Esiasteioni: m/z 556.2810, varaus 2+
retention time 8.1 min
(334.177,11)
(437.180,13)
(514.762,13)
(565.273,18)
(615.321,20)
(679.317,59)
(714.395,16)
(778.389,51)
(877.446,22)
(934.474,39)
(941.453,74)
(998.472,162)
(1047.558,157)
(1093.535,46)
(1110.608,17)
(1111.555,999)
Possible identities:
1) IGYVNKM(ox)DR, secure, 99%
PTMs: oxidation on M7; Bonds covered: 6 of 8; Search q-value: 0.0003; Precursor neutral mass: 1110.547 Da; Residues whose order the peaks leave open: M7-R9
Peak labels:
334.177,b3+
437.180,y3+
565.273,y4+
615.321,y5-CH4SO+
679.317,y5+
778.389,y6+
877.446,y7-CH4SO+
934.474,y8-CH4SO+
941.453,y7+
998.472,y8+
1111.555,precursor+

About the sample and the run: The protease used was trypsin. What were the spectra measured on? timsTOF Pro.